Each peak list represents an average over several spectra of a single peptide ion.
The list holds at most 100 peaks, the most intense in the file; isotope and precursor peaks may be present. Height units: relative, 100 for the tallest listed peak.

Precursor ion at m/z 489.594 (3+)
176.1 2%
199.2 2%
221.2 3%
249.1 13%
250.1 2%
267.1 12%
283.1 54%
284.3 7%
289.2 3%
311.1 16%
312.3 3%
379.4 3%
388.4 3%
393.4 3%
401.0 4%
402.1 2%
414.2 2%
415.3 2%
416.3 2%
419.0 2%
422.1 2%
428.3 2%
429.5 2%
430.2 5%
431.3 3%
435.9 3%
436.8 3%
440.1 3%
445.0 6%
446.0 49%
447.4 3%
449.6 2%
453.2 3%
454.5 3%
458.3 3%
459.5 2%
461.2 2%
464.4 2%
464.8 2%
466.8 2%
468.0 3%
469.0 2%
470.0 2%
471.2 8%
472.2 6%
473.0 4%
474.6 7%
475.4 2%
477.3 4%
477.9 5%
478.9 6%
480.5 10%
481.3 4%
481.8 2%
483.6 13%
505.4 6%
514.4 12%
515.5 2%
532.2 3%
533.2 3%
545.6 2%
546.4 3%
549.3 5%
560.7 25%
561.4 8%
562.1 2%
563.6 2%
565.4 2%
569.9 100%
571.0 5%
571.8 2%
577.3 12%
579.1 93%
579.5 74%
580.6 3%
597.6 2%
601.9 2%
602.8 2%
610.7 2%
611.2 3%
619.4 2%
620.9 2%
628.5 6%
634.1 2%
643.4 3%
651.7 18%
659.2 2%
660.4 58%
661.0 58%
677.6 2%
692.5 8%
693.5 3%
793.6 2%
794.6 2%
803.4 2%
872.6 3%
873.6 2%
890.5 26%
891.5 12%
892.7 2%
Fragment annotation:
| m/z | ion |
|---|---|
| 393.4 | y3 +FVK |
| 579.5 | y5 +SV |
| 692.5 | y6 +L |
| 793.6 | y7 +T |
| 890.5 | y8 +P |
| 446.0 | y8^2 |
| 514.4 | y9^2 +H |
| 579.1 | y10^2 +E |
| 660.4 | y11^2 +Y |
| 311.1 | b2 +FY |
| 440.1 | b3 +E |
| 577.3 | b4 +H |
| 569.9 | y10-H2O^2 |
| 283.1 | a2 |
| 483.6 | precursor-H2O^3 |
| 580.6 | y5 isotope |
| 693.5 | y6 isotope |
| 891.5 | y8 isotope |
Best candidate: FYEHPTLSVFVK - firm, 99%
Modified residues: none; Chemical formula: C72H103N15O18; Source protein: Lysine-specific histone demethylase 1 (lsd1, Q9Y802); Residues: 640-651; Order taken from the database: S8-V9, F10-K12

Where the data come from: The analysed material came from Schizosaccharomyces pombe. Fragment ions were generated by CID. MS2 resolution: low (0.5 m/z tolerance).